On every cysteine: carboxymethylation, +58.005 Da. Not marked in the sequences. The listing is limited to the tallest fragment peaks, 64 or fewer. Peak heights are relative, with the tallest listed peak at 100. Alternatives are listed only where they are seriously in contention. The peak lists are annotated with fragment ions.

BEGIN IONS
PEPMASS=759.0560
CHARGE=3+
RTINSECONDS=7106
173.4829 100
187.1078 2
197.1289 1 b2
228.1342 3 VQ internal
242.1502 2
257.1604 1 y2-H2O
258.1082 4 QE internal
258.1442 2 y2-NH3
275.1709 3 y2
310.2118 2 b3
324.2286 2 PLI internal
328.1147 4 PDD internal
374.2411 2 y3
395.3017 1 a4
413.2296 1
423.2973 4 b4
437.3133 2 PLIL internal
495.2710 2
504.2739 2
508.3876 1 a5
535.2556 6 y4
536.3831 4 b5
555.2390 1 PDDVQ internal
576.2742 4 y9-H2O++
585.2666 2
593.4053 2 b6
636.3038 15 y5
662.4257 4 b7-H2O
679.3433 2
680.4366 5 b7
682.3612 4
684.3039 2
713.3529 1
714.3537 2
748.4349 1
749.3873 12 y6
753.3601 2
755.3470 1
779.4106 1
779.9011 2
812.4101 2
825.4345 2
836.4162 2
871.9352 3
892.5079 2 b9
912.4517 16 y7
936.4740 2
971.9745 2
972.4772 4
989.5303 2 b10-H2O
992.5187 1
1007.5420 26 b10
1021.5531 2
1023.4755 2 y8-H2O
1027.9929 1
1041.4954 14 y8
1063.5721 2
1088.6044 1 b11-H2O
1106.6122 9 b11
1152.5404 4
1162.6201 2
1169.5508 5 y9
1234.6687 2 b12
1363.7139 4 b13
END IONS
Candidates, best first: {"VPLILGSPDDVQEYLTCVQK": "firm"}
Modifications: only the fixed ones
Chemical formula: C101H163N23O34S
Error: +0.4 ppm
Explained intensity: 52%

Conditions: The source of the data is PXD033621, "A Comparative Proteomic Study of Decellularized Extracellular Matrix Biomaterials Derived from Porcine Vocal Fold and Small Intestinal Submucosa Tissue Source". Species of origin: Sus scrofa. The sample: material: vocal fold; treatment: native (not decellularized). The protease used was trypsin. Acquired on Orbitrap Fusion.